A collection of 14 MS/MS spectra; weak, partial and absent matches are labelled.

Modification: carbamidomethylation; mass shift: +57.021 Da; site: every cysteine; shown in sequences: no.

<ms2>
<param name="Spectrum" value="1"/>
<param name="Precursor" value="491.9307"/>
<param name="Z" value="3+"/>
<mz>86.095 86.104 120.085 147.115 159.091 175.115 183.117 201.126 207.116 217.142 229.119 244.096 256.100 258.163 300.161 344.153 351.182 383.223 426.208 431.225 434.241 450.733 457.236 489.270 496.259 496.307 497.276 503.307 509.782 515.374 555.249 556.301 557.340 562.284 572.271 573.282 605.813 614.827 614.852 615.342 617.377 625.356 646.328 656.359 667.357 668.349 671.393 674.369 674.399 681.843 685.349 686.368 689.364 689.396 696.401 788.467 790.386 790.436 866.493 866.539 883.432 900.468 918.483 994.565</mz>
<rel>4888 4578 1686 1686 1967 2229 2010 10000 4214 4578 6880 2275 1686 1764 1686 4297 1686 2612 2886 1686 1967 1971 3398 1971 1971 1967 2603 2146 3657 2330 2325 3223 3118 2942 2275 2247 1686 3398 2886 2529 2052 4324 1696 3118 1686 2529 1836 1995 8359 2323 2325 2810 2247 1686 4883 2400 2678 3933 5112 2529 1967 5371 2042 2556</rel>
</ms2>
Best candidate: DLDLVQTWNLEK
Match confidence: 90%
Chemical formula: C66H104N16O22
Precursor error: +13.0 ppm
Intensity explained: 27%
Bond coverage: 6 of 11
Species: Homo sapiens
Measured neutral mass: 1472.770 Da
Ion assignments: 86.095: imm(L/I), 147.115: y(1)+, 159.091: imm(W), 201.126: a(2)+, 229.119: b(2)+, 344.153: b(3)+, 450.733: y(7)-H2O++, 457.236: b(4)+, 556.301: b(5)+, 614.827: y(10)-NH3++, 689.364: y(5)+, 900.468: y(7)-H2O+, 918.483: y(7)+

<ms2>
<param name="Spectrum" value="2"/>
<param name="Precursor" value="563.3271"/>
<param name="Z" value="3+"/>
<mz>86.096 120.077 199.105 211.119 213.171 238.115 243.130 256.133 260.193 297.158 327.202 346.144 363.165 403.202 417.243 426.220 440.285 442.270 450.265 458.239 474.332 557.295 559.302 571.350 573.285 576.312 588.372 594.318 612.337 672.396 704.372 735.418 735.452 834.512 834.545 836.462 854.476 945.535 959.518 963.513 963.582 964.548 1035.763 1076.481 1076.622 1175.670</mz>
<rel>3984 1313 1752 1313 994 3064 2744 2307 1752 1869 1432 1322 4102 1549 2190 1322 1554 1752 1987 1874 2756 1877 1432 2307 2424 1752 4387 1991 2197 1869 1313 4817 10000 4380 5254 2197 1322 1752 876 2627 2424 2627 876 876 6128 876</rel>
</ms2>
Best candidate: GSIGPTVLEVFNTLLK
Match confidence: 90%
Chemical formula: C78H130N18O23
Precursor error: +2.3 ppm
Intensity explained: 47%
Bond coverage: 6 of 15
Species: Homo sapiens
Measured neutral mass: 1686.959 Da
Ion assignments: 86.096: imm(L/I), 260.193: y(2)+, 297.158: b(4)-H2O+, 363.165: int. FNT, 442.270: int. NTLL, 474.332: y(4)+, 571.350: y(5)-NH3+, 588.372: y(5)+, 594.318: b(7)-H2O+, 612.337: b(7)+, 735.452: y(6)+, 834.512: y(7)+, 836.462: b(9)-H2O+, 854.476: b(9)+, 945.535: y(8)-H2O+, 1076.622: y(9)+

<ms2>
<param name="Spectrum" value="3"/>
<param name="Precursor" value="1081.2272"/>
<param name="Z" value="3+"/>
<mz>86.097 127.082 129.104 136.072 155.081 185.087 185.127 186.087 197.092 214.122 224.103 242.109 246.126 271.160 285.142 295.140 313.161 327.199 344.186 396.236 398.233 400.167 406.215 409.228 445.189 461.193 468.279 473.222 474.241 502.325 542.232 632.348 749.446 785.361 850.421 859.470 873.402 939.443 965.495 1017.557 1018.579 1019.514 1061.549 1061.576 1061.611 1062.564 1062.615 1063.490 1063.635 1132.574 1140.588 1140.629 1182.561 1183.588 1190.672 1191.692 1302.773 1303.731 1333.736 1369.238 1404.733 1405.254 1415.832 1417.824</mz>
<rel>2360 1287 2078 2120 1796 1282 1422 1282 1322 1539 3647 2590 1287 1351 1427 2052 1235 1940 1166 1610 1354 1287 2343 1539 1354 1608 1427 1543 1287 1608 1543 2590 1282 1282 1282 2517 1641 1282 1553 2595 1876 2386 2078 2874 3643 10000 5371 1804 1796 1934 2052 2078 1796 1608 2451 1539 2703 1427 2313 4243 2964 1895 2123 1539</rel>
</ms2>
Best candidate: AAAGYAACLLPGAGARPEVEALDASLEDLLTR
Match confidence: 60%
Measured neutral mass: 3240.660 Da
Ion assignments: 86.097: imm(L/I), 214.122: b(3)+, 502.325: y(4)+, 1017.557: y(9)+, 1019.514: y(19)-NH3++, 1132.574: y(10)+, 1140.588: y(22)++, 1183.588: b(25)-NH3++, 1369.238: y(26)++, 1404.733: y(27)++

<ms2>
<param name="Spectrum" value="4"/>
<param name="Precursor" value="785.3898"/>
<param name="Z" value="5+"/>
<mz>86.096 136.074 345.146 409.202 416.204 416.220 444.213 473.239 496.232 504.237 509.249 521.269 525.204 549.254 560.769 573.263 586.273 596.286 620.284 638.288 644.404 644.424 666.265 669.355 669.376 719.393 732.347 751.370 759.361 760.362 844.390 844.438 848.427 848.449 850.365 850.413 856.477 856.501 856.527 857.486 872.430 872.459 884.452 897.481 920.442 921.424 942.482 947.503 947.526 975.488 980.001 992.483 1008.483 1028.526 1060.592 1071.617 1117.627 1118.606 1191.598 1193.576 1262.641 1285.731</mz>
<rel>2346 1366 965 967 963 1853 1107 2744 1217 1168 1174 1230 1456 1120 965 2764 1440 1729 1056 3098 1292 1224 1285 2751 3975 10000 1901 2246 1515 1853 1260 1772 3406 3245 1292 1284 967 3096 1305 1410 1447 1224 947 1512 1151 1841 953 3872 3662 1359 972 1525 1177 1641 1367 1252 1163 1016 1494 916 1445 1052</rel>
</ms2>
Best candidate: ALCGFTEAAAQAAYLVGVSDPNSQAGQQGLVEPTQFAR
Match confidence: 60%
Measured neutral mass: 3921.913 Da
Ion assignments: 86.096: imm(L/I), 136.074: imm(Y), 416.204: y(7)-NH3++, 549.254: b(5)+, 719.393: y(6)+, 848.427: y(7)+, 850.413: y(16)-NH3++, 921.424: b(9)+, 947.503: y(8)+, 1060.592: y(9)+, 1117.627: y(10)+

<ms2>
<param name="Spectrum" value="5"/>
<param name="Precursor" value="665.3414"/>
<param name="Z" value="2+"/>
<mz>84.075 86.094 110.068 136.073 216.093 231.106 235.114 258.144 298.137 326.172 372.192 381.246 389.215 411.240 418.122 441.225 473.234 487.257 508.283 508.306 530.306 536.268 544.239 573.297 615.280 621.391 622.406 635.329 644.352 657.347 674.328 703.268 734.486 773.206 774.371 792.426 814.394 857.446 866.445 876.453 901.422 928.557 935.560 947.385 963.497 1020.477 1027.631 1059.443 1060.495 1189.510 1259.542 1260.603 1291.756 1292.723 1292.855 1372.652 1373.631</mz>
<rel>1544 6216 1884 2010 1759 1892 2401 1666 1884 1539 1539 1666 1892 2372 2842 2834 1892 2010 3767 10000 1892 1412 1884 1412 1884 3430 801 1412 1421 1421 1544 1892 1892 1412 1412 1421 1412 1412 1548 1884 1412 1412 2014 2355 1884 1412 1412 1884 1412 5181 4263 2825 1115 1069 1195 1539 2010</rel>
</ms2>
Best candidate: not identified
Measured neutral mass: 1328.668 Da

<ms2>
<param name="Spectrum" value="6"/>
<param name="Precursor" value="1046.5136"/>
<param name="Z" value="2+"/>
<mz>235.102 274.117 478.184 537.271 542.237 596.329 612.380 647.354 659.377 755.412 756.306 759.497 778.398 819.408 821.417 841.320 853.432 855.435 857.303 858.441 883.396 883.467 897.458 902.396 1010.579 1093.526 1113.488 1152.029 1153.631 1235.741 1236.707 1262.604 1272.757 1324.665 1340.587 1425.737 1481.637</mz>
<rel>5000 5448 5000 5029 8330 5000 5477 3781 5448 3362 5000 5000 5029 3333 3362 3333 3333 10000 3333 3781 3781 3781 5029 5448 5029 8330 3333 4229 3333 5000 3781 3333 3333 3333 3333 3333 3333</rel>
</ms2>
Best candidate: none found
Measured neutral mass: 2091.013 Da

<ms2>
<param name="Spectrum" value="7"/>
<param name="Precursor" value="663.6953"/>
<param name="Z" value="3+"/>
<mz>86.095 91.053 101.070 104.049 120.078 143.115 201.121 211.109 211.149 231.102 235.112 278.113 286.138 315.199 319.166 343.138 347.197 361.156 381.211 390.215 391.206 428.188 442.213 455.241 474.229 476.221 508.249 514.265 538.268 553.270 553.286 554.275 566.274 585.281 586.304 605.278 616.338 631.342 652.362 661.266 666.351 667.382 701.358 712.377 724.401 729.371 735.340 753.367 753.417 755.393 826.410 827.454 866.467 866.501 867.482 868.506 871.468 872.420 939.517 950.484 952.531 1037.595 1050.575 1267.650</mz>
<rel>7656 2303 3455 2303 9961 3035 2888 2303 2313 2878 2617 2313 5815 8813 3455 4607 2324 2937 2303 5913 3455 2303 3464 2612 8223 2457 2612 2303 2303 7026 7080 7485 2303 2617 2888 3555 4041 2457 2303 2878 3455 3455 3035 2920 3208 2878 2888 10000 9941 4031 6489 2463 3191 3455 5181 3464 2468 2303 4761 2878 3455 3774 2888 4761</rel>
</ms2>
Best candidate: GLDIPLLDNVINYSFPAK
Match confidence: 70%
Measured neutral mass: 1988.064 Da
Ion assignments: 86.095: imm(L/I), 201.121: y(2)-NH3+, 286.138: b(3)+, 315.199: y(3)+, 381.211: b(4)-H2O+, 712.377: y(6)+, 826.410: y(7)+, 1050.575: b(10)+, 1267.650: y(11)+

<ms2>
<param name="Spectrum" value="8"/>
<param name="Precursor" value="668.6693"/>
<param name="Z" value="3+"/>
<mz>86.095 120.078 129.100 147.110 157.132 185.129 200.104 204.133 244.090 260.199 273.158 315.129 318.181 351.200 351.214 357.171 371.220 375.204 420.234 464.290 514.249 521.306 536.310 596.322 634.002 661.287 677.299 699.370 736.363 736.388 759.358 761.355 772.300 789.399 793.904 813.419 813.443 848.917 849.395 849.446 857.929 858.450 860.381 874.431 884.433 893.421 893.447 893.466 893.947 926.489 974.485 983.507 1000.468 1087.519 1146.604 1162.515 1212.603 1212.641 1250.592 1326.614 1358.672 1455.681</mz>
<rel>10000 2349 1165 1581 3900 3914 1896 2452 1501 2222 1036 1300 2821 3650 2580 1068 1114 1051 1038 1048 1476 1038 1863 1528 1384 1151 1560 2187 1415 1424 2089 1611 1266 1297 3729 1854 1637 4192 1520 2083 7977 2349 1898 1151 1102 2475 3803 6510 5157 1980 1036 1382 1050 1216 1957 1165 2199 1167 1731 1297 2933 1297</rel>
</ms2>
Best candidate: not identified
Measured neutral mass: 2002.986 Da

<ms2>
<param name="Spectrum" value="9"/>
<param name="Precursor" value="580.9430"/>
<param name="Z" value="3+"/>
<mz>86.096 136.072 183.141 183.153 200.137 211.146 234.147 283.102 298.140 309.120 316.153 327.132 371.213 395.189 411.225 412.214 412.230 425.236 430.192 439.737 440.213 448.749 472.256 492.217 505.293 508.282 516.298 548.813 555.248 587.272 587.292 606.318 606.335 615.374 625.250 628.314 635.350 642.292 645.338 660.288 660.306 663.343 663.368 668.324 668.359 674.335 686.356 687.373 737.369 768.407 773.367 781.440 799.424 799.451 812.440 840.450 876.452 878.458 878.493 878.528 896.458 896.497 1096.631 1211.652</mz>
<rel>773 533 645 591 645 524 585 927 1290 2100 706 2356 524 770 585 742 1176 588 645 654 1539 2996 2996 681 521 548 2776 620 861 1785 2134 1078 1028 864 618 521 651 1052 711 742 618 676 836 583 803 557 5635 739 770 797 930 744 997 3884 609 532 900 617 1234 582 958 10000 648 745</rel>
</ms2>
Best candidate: unknown
Measured neutral mass: 1739.807 Da

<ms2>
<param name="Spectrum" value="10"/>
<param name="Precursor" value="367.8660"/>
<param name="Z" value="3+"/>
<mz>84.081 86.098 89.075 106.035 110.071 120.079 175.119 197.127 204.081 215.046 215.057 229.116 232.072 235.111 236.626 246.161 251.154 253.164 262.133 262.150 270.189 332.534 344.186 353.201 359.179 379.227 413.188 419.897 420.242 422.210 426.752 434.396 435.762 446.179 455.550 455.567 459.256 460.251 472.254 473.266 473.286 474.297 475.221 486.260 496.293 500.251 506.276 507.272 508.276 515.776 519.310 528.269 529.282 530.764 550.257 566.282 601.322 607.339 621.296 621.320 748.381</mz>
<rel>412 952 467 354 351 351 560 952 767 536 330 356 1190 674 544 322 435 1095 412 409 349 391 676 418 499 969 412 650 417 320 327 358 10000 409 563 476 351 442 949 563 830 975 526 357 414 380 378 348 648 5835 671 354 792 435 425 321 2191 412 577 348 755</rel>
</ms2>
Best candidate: ACIRPEISR
Match confidence: 70%
Measured neutral mass: 1100.576 Da
Ion assignments: 86.098: imm(L/I), 175.119: y(1)+, 204.081: a(2)+, 232.072: b(2)+, 262.150: y(2)+, 270.189: int. IR, 344.186: y(8)+++, 426.752: y(7)-H2O++, 435.762: y(7)++, 486.260: y(4)-H2O+, 507.272: y(8)-NH3++, 515.776: y(8)++, 601.322: y(5)+

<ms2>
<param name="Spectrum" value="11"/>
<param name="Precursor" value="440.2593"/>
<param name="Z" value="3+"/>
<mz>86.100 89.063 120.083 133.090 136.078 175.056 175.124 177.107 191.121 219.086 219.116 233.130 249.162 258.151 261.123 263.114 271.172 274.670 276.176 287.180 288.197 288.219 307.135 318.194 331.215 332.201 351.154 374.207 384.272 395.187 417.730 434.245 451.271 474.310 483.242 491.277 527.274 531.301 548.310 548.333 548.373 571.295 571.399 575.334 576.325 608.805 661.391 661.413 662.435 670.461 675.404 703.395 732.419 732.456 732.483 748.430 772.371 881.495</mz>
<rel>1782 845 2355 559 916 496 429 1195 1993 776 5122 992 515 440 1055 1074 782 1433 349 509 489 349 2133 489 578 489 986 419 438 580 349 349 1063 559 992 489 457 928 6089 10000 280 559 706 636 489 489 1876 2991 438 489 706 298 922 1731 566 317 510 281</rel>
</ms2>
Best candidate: not identified
Measured neutral mass: 1317.756 Da

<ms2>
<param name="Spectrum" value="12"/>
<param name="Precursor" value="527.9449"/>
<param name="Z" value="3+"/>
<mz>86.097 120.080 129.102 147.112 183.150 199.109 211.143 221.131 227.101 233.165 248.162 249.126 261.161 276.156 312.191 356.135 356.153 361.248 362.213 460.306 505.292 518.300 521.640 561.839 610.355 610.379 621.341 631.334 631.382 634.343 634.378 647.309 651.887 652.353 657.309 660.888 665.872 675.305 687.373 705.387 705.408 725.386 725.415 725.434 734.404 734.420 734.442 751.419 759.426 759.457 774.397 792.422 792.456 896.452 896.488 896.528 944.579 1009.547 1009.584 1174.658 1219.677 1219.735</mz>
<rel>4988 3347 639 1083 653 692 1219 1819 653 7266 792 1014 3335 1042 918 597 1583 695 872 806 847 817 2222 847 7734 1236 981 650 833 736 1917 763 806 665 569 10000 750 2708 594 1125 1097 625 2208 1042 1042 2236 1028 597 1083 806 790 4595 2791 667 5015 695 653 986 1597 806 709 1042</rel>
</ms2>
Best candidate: NQSKDLAVHLEAEK
Match confidence: 25%
Measured neutral mass: 1580.813 Da
Ion assignments: 86.097: imm(L/I), 129.102: y(1)-H2O+, 147.112: y(1)+, 276.156: y(2)+, 505.292: y(9)++, 725.386: y(13)-H2O++, 734.404: y(13)++, 896.488: y(8)+, 1009.584: y(9)+

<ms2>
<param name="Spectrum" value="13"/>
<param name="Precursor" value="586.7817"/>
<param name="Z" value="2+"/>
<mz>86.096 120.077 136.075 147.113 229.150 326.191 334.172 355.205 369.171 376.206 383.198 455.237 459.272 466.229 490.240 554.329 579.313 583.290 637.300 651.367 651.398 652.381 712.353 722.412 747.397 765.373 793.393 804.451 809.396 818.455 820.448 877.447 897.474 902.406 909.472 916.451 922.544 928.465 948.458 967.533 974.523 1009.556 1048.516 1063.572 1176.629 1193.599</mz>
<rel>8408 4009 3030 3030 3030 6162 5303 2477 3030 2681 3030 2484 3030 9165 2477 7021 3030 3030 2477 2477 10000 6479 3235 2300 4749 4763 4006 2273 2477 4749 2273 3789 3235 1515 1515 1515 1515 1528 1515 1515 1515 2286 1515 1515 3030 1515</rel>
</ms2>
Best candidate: unassigned
Measured neutral mass: 1171.549 Da

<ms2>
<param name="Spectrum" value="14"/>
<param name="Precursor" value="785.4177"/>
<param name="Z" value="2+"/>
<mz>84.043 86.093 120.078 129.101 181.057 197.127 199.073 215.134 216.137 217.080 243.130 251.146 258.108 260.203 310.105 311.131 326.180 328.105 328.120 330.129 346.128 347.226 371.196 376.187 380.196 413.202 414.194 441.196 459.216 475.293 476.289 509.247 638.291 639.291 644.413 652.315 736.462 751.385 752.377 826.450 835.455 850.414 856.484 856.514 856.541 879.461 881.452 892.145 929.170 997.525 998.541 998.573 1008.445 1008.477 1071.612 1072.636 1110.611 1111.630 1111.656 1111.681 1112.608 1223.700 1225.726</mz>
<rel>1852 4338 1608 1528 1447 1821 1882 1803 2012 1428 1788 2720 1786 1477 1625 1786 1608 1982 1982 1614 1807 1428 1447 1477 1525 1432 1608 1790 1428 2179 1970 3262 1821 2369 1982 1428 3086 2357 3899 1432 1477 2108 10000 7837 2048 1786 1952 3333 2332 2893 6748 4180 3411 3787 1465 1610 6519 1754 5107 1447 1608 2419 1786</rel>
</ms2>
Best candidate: unassigned
Measured neutral mass: 1568.821 Da

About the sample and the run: The sample under study is from Homo sapiens. The proteins were cleaved with trypsin. Acquired on TripleTOF 5600.